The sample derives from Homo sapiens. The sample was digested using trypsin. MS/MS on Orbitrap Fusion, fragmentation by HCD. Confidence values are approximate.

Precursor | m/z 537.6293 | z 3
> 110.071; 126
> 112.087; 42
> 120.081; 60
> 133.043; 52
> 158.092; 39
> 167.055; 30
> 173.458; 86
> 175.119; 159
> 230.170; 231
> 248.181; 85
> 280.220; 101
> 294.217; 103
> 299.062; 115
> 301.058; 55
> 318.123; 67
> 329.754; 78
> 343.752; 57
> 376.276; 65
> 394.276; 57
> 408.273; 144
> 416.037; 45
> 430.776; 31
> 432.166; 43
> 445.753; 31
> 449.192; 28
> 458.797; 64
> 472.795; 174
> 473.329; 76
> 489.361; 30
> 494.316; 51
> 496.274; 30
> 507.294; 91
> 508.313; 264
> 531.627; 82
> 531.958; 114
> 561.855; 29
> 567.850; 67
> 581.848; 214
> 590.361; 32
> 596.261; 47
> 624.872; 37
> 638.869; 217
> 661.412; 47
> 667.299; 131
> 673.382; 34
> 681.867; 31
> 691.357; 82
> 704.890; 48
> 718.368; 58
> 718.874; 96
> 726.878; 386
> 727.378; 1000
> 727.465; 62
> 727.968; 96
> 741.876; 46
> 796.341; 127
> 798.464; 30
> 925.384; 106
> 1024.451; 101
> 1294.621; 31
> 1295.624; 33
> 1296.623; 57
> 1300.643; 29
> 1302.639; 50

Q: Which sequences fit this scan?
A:
#1 (+229.16)-K(+229.16)VEEAFNC(+57.02)R (99%)

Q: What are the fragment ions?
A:
- 112.087: imm(R-NH3)
- 120.081: imm(F)
- 133.043: imm(C(cam))
- 158.092: y1-NH3
- 175.119: y1
- 230.170: intact tag
- 294.217: b1++
- 318.123: y2-NH3
- 343.752: b2++
- 408.273: b3++
- 432.166: y3-NH3
- 449.192: y3
- 472.795: b4++
- 508.313: b5++
- 531.627: p-H2O+++
- 531.958: p-NH3+++
- 581.848: b6++
- 596.261: y4
- 638.869: b7++
- 667.299: y5
- 796.341: y6
- 925.384: y7
- 1024.451: y8

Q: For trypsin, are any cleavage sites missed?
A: Yes; the enzyme missed 1, after K1.

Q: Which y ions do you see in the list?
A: y1, y3, y4, y5, y6, y7 and y8.